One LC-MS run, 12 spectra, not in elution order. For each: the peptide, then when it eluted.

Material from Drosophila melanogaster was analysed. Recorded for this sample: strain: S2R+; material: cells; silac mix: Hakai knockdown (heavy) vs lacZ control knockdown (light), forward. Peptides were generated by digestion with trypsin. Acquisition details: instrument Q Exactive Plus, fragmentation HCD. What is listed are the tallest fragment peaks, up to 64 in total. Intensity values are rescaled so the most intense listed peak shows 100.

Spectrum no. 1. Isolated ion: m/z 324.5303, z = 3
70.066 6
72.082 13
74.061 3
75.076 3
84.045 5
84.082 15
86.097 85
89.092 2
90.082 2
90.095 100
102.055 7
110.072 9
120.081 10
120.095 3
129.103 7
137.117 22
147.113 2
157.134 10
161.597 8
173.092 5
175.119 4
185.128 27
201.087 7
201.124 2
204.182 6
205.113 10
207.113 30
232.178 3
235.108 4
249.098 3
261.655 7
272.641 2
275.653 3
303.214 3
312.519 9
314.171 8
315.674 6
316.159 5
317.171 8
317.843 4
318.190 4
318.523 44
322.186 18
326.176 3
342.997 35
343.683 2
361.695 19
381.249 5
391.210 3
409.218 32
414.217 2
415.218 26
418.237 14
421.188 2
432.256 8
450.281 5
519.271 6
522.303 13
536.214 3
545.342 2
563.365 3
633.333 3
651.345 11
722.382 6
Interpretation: K(+8)LAELSHR(+10) (secure, 99%)
Marked peaks: 185.13 [y1], 322.19 [y2], 161.60 [y2^2], 409.22 [y3], 205.11 [y3^2], 522.30 [y4], 261.66 [y4^2], 651.35 [y5], 326.18 [y5^2], 722.38 [y6], 361.70 [y6^2], 418.24 [y7^2], 450.28 [b4], 563.37 [b5], 391.21 [y3-18], 633.33 [y5-18], 317.17 [y5-18^2], 318.52 [p-18^3], 173.09 [AE-28 internal], 201.09 [AE internal], 201.12 [LS internal], 314.17 [LAE internal], 84.05 [imm. E-18], 86.10 [imm. L/I], 102.06 [imm. E], 110.07 [imm. H]
tR = 13.6 min

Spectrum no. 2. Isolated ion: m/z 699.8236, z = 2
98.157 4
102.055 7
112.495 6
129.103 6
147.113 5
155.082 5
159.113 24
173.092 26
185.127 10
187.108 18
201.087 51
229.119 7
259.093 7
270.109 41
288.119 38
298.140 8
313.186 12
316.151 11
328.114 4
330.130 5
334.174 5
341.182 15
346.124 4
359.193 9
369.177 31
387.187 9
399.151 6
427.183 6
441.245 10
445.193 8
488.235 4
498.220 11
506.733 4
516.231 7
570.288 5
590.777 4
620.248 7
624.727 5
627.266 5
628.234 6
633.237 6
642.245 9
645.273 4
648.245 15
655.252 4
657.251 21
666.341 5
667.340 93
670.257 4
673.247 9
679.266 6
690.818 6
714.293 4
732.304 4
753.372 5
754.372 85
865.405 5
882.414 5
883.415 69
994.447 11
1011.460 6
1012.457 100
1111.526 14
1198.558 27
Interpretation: AESVEESPEQQR(+10) (secure, 99%)
Marked peaks: 185.13 [y1], 313.19 [y2], 441.25 [y3], 570.29 [y4], 667.34 [y5], 754.37 [y6], 883.42 [y7], 1012.46 [y8], 506.73 [y8^2], 1111.53 [y9], 1198.56 [y10], 201.09 [b2], 288.12 [b3], 387.19 [b4], 516.23 [b5], 645.27 [b6], 732.30 [b7], 865.41 [y7-18], 994.45 [y8-18], 590.78 [y10-18^2], 270.11 [b3-18], 369.18 [b4-18], 498.22 [b5-18], 627.27 [b6-18], 714.29 [b7-18], 173.09 [a2], 359.19 [a4], 488.24 [a5], 690.82 [p-18^2], 159.11 [SV-28 internal], 187.11 [SV internal], 229.12 [VE internal], 259.09 [EE internal], 298.14 [ESV-18 internal], 316.15 [ESV internal], 328.11 [EES-18 internal], 346.12 [EES internal], 445.19 [ESVE internal], 102.06 [imm. E]
tR = 22.9 min

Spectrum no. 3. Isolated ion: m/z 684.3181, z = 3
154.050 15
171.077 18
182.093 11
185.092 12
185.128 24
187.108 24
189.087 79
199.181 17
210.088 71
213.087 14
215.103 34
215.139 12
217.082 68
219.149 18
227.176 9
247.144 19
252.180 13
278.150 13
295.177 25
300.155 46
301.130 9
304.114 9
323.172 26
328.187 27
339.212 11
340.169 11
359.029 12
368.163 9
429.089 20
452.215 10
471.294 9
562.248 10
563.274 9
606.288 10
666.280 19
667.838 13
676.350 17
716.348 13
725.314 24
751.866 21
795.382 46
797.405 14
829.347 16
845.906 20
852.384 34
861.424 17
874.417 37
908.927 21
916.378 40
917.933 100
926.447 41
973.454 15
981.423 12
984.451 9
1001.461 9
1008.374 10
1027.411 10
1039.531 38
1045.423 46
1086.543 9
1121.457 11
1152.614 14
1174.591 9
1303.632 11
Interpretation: SESGTSAQEEAIK(+8)YFDDR(+10) (secure, 99%)
Marked peaks: 185.13 [y1], 300.16 [y2], 562.25 [y4], 725.31 [y5], 861.42 [y6], 1174.59 [y9], 1303.63 [y10], 716.35 [y11^2], 751.87 [y12^2], 795.38 [y13^2], 845.91 [y14^2], 874.42 [y15^2], 917.93 [y16^2], 217.08 [b2], 304.11 [b3], 908.93 [y16-18^2], 973.45 [y17-18^2], 189.09 [a2]
tR = 87.2 min

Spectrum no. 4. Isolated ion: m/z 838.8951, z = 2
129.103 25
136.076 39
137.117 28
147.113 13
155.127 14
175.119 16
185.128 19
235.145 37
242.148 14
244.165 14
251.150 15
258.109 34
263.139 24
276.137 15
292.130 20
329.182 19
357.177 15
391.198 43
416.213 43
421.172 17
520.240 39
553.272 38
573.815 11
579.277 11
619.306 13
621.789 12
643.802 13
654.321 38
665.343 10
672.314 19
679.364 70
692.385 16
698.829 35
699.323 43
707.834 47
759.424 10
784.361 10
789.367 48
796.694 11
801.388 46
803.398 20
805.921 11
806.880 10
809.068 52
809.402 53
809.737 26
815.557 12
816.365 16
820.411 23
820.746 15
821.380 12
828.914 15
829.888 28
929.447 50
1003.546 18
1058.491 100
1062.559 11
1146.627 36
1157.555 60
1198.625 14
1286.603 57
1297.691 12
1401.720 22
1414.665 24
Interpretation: VYQEVEQFTHSSGR(+10) (probable, 90%)
Marked peaks: 185.13 [y1], 242.15 [y2], 329.18 [y3], 416.21 [y4], 553.27 [y5], 654.32 [y6], 801.39 [y7], 929.45 [y8], 1058.49 [y9], 1157.56 [y10], 1286.60 [y11], 643.80 [y11^2], 1414.67 [y12], 707.83 [y12^2], 789.37 [y13^2], 263.14 [b2], 391.20 [b3], 520.24 [b4], 619.31 [b5], 784.36 [y7-17], 698.83 [y12-18^2], 699.32 [y12-17^2], 235.15 [a2], 829.89 [p-18^2], 258.11 [QE internal], 276.14 [QF internal], 292.13 [YQ internal], 357.18 [QEV internal], 421.17 [YQE internal], 136.08 [imm. Y]
tR = 60.6 min

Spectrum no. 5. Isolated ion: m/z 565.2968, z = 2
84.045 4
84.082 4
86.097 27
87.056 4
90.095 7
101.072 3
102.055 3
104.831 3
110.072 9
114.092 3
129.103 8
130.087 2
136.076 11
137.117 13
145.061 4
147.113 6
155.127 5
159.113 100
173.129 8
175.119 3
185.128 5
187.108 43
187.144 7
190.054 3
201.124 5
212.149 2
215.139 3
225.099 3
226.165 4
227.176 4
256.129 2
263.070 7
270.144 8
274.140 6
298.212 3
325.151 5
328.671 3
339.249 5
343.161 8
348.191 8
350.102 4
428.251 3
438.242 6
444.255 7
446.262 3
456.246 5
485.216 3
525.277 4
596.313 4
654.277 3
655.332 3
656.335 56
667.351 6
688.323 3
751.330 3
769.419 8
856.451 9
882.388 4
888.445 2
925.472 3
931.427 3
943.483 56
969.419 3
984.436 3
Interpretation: SVSSLPDSTTK(+8) (secure, 99%)
Marked peaks: 155.13 [y1], 444.26 [y4], 656.34 [y6], 328.67 [y6^2], 769.42 [y7], 856.45 [y8], 943.48 [y9], 187.11 [b2], 274.14 [b3], 137.12 [y1-18], 925.47 [y9-18], 256.13 [b3-18], 343.16 [b4-18], 456.25 [b5-18], 159.11 [a2], 173.13 [SL-28 internal], 201.12 [SL internal], 86.10 [imm. L/I]
tR = 32.5 min

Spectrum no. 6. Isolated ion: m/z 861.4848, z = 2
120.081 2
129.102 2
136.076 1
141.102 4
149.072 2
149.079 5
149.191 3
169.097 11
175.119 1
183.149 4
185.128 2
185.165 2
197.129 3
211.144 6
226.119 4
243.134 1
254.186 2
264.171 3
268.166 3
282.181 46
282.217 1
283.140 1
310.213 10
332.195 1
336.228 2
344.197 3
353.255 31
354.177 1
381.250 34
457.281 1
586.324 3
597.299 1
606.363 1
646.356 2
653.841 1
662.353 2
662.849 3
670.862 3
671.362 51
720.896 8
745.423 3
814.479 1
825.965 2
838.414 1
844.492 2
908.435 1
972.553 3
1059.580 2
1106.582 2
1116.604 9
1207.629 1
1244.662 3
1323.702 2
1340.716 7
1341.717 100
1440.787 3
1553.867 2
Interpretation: APLVPQGSQVVNSLFR(+10) (secure, 99%)
Marked peaks: 185.13 [y1], 332.20 [y2], 646.36 [y5], 745.42 [y6], 844.49 [y7], 972.55 [y8], 1059.58 [y9], 1116.60 [y10], 1244.66 [y11], 1341.72 [y12], 671.36 [y12^2], 1440.79 [y13], 720.90 [y13^2], 1553.87 [y14], 825.97 [y15^2], 169.10 [b2], 282.18 [b3], 381.25 [b4], 606.36 [b6], 1323.70 [y12-18], 662.35 [y12-18^2], 662.85 [y12-17^2], 264.17 [b3-18], 141.10 [a2], 254.19 [a3], 353.26 [a4], 183.15 [PL-28 internal], 197.13 [VP internal], 211.14 [PL internal], 226.12 [PQ internal], 283.14 [PQG internal], 310.21 [PLV internal], 597.30 [PQGSQV internal], 120.08 [imm. F]
tR = 128.2 min

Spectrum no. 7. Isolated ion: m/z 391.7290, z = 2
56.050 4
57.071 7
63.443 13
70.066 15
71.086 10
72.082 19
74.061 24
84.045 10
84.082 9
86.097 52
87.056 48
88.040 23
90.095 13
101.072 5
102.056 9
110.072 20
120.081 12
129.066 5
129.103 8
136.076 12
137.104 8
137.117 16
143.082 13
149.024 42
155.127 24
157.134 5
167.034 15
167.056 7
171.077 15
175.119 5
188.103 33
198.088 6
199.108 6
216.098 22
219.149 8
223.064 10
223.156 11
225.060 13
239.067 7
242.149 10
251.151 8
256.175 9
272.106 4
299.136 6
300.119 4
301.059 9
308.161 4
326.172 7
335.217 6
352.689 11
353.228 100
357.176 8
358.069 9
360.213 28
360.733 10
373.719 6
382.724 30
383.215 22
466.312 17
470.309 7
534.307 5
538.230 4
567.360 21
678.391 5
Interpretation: NTTIPTK(+8) (secure, 99%)
Marked peaks: 155.13 [y1], 256.18 [y2], 353.23 [y3], 466.31 [y4], 567.36 [y5], 216.10 [b2], 137.12 [y1-18], 335.22 [y3-18], 198.09 [b2-18], 299.14 [b3-18], 300.12 [b3-17], 87.06 [a1], 188.10 [a2], 382.72 [p-18^2], 383.22 [p-17^2], 199.11 [PT internal], 70.07 [imm. P], 74.06 [imm. T], 86.10 [imm. L/I]
tR = 18.9 min

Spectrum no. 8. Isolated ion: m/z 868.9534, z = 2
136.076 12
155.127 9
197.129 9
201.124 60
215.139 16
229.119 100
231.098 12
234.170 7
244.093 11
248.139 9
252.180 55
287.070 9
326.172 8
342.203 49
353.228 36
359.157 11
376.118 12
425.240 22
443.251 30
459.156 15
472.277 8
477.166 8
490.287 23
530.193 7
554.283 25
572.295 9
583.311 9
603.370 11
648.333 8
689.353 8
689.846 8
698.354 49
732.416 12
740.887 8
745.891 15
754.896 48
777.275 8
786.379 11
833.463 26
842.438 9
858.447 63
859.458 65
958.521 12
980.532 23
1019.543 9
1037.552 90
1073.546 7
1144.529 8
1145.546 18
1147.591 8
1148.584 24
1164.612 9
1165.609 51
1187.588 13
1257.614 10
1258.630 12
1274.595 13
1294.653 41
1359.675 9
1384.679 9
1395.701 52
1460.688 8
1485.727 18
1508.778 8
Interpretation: DILTEQGFTEIHTPK(+8) (secure, 99%)
Marked peaks: 155.13 [y1], 252.18 [y2], 353.23 [y3], 490.29 [y4], 603.37 [y5], 732.42 [y6], 833.46 [y7], 980.53 [y8], 1037.55 [y9], 1165.61 [y10], 583.31 [y10^2], 1294.65 [y11], 1395.70 [y12], 698.35 [y12^2], 1508.78 [y13], 754.90 [y13^2], 229.12 [b2], 342.20 [b3], 443.25 [b4], 572.30 [b5], 1384.68 [b12], 1485.73 [b13], 234.17 [y2-18], 472.28 [y4-18], 1019.54 [y9-18], 1147.59 [y10-18], 1148.58 [y10-17], 689.35 [y12-18^2], 689.85 [y12-17^2], 745.89 [y13-18^2], 425.24 [b4-18], 554.28 [b5-18], 201.12 [a2], 197.13 [LT-18 internal], 215.14 [LT internal], 231.10 [TE internal], 359.16 [TEQ internal]
tR = 97.5 min

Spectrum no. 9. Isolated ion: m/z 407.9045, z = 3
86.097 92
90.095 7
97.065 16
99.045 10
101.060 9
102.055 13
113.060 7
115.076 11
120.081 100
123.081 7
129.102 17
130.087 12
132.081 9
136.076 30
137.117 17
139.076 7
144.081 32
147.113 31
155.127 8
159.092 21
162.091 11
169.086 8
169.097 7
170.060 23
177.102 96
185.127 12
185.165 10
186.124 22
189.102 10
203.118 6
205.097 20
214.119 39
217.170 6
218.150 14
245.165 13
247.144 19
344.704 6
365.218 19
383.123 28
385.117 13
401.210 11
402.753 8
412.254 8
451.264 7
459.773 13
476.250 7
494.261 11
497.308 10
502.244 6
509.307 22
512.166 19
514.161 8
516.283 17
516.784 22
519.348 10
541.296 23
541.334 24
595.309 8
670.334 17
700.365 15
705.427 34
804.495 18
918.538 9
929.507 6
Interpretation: GFVNVWDLK(+8)K(+8) (secure, 99%)
Marked peaks: 155.13 [y1], 519.35 [y4], 705.43 [y5], 804.50 [y6], 402.75 [y6^2], 918.54 [y7], 459.77 [y7^2], 509.31 [y8^2], 205.10 [b2], 137.12 [y1-18], 344.70 [y5-17^2], 451.26 [y7-17^2], 177.10 [a2], 86.10 [imm. L/I], 120.08 [imm. F], 159.09 [imm. W]
tR = 89.8 min

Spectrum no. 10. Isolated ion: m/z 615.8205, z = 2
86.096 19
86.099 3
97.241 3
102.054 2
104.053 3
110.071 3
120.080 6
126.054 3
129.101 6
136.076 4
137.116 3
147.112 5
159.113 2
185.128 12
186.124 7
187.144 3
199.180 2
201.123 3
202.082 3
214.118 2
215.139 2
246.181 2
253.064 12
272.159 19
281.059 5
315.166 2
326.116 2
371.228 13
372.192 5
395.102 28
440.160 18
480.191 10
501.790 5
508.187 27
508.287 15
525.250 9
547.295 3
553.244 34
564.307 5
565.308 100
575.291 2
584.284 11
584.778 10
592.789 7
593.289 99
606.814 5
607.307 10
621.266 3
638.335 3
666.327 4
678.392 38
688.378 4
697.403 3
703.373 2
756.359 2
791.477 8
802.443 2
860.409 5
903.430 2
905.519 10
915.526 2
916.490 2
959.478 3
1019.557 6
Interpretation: C(nem)PNLIGHVSR(+10) (secure, 99%)
Marked peaks: 185.13 [y1], 272.16 [y2], 371.23 [y3], 508.29 [y4], 565.31 [y5], 678.39 [y6], 791.48 [y7], 905.52 [y8], 501.79 [y9^2], 326.12 [b2], 440.16 [b3], 553.24 [b4], 666.33 [b5], 860.41 [b7], 959.48 [b8], 547.30 [y5-18], 525.25 [a4], 638.34 [a5], 606.81 [p-18^2], 607.31 [p-17^2], 86.10 [imm. L/I], 110.07 [imm. H]
tR = 83.4 min

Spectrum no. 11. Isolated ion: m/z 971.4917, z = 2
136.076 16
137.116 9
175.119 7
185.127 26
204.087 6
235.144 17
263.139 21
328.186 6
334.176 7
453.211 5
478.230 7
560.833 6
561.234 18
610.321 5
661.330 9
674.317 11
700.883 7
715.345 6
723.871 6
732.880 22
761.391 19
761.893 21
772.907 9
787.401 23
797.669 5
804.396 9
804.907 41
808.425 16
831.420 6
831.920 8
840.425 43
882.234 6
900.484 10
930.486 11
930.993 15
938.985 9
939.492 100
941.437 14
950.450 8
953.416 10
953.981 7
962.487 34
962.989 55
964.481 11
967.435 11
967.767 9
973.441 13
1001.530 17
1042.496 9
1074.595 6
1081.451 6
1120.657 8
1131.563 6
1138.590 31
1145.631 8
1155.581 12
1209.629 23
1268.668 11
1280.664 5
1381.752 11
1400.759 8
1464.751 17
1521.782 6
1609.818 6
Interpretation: YVASGPSAAHTILINM(ox)DR(+10) (secure, 99%)
Marked peaks: 185.13 [y1], 561.23 [y4], 674.32 [y5], 787.40 [y6], 900.48 [y7], 1001.53 [y8], 1138.59 [y9], 1209.63 [y10], 1280.66 [y11], 1464.75 [y13], 732.88 [y13^2], 1521.78 [y14], 761.39 [y14^2], 804.91 [y15^2], 840.43 [y16^2], 263.14 [b2], 334.18 [b3], 478.23 [b5], 804.40 [b9], 1042.50 [b11], 1155.58 [b12], 1268.67 [b13], 1381.75 [b14], 610.32 [y5-64], 1074.60 [y9-64], 1145.63 [y10-64], 1400.76 [y13-64], 700.88 [y13-64^2], 723.87 [y13-18^2], 772.91 [y15-64^2], 808.43 [y16-64^2], 831.42 [y16-18^2], 831.92 [y16-17^2], 715.35 [b8-18], 235.14 [a2], 939.49 [p-64^2], 962.49 [p-18^2], 136.08 [imm. Y], 761.89 [y14^2+i], 962.99 [p-18^2+i]
tR = 70.6 min

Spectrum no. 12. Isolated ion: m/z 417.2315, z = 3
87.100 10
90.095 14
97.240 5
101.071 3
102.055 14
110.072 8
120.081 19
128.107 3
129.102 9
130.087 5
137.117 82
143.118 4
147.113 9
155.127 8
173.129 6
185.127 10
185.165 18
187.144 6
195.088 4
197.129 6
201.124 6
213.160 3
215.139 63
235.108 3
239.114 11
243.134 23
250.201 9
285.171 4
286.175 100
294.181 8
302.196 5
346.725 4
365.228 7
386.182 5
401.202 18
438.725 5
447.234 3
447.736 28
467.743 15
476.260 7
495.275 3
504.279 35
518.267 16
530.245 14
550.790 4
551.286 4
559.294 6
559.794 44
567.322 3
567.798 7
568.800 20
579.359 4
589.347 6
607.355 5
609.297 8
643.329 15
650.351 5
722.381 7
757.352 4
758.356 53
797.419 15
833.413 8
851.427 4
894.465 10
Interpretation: LELK(+8)DLEDTR(+10) (secure, 99%)
Marked peaks: 185.13 [y1], 286.18 [y2], 401.20 [y3], 530.25 [y4], 643.33 [y5], 758.36 [y6], 894.47 [y7], 447.74 [y7^2], 504.28 [y8^2], 568.80 [y9^2], 243.13 [b2], 607.36 [b5], 495.28 [y8-18^2], 559.79 [y9-18^2], 589.35 [b5-18], 215.14 [a2], 579.36 [a5], 250.20 [LK(+8) internal], 365.23 [LK(+8)D internal], 102.06 [imm. E]
tR = 70.9 min